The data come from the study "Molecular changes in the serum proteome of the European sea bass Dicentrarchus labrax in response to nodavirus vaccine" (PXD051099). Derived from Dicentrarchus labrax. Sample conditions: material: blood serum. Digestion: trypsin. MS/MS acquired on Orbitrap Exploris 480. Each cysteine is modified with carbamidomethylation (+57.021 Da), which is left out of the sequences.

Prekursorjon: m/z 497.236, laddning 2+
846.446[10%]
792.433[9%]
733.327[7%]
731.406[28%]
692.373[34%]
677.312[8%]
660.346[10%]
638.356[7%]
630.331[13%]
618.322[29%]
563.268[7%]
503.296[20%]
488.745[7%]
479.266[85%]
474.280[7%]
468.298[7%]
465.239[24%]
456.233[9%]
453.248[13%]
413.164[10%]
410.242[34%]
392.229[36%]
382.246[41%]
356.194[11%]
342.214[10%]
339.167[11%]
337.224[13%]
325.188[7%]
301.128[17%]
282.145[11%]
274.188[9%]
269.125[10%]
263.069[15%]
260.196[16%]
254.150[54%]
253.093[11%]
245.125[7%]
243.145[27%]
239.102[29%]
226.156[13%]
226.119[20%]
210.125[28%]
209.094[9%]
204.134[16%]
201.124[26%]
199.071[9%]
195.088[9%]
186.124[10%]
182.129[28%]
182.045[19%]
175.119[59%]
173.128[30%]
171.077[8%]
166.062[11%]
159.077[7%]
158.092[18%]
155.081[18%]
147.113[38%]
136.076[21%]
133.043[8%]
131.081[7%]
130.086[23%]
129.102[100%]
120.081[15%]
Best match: DM[Oxidation]LDAKER
Match confidence: almost certain
Could also be: n/a
Modifications: oxidation on M2 | Molecular formula: C39H68N12O16S | Monoisotopic mass: 992.4597 Da | Explained intensity: 18% | Cleavages seen: 4 of 7 | Protein match: Apolipoprotein Eb (A0A8C4DAF8) | Species: Dicentrarchus labrax | Residues the ladder does not order: D1-M2, A5-E7
Annotated peaks:
158.092	y1-17
175.119	y1
199.071	b2-64
243.145	y4-18^2+
263.069	b2
465.239	parent-64^2+
503.296	y4
618.322	y5
731.406	y6